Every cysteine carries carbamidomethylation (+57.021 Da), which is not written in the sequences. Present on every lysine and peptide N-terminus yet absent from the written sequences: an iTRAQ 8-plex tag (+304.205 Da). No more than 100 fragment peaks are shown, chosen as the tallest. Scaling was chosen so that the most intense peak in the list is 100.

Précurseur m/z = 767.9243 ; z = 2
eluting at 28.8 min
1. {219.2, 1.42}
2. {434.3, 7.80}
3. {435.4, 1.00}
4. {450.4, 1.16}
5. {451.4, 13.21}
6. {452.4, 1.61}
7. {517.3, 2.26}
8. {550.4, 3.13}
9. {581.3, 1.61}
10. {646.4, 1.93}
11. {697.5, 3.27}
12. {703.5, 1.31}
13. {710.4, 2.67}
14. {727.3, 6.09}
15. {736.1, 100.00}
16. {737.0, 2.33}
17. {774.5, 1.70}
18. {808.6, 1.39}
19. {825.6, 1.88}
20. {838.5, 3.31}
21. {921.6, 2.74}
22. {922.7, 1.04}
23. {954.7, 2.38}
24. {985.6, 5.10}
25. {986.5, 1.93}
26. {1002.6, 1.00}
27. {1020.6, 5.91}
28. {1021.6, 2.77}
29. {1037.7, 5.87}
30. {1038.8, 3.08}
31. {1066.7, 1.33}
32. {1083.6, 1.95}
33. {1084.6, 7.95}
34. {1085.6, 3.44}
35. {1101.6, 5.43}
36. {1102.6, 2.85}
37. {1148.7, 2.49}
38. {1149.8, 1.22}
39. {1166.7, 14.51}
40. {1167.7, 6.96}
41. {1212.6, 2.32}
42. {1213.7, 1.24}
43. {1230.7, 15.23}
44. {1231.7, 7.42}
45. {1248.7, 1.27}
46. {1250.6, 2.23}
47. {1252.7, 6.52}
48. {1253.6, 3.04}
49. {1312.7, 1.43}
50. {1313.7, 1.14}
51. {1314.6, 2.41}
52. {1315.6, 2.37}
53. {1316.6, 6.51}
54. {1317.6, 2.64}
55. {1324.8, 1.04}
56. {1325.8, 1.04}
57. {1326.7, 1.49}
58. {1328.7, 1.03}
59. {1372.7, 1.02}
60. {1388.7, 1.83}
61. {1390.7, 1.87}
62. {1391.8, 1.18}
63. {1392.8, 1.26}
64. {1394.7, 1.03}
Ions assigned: 451.4 y1, 452.4 y1 iso1, 550.4 y2, 697.5 y3, 710.4 b3, 838.5 b4, 954.7 y5, 985.6 b5, 986.5 b5 iso1, 1101.6 y6, 1102.6 y6 iso1
Best candidate: EM(ox)EQFVK - 99%
Modified residues: oxidation on M2 | Molecular formula: C54[13C]14H111N15[15N]2O20S | Monoisotopic mass: 1533.8322 Da | Precursor error: +1.2 ppm | Matched intensity: 15% | Cleavages seen: 6 of 6 | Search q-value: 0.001 | Residues whose order the peaks leave open: none

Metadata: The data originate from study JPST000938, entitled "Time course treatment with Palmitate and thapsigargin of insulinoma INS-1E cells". organism=Rattus rattus. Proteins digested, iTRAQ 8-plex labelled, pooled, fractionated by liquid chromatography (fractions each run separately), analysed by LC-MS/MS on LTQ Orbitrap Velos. Recorded for this sample: material: INS-1E insulinoma cells; strain: INS-1E. Digestion protease: trypsin. Run on LTQ Orbitrap Velos, fragmented with CID. Fragment tolerance: 0.5 m/z.